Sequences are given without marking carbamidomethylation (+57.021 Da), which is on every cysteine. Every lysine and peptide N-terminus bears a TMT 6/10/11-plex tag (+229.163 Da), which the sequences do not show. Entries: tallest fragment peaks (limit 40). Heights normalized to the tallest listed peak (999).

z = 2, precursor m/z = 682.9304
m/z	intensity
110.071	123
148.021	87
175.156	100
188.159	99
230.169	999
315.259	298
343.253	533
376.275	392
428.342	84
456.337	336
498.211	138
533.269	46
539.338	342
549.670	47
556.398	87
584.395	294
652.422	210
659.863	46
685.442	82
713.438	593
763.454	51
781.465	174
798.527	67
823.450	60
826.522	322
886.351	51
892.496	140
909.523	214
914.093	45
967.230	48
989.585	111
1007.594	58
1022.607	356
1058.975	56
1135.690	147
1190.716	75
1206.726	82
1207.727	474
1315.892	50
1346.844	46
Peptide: LLQELYK
Match confidence: very likely
Molecular formula: C59[13C]8H111N11[15N]2O16; Explained intensity: 75%; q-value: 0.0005; Residues whose order the peaks leave open: none
Fragment assignments: [(230.169, "cleaved tag"), (315.259, "a1"), (343.253, "b1"), (376.275, "y1"), (428.342, "a2"), (456.337, "b2"), (539.338, "y2"), (556.398, "a3"), (584.395, "b3"), (652.422, "y3"), (685.442, "a4"), (713.438, "b4"), (763.454, "y4-H2O"), (781.465, "y4"), (798.527, "a5"), (826.522, "b5"), (892.496, "y5-NH3"), (909.523, "y5"), (989.585, "b6"), (1022.607, "y6")]

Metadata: The biological material was derived from Mus musculus. Organ cryosections UV-crosslinked (254 nm) or not, lysed, poly(A) RNPs captured on LNA2.T beads and RNase-eluted; SP3 digestion, TMT10plex labelling, high-pH fractionation; nano-LC C18 on Orbitrap Fusion Lumos, positive DDA. Recorded for this sample: strain: C57BL/6J; genotype: wild type. Proteolytic enzyme: trypsin. Mass spectrometer: Orbitrap Fusion Lumos.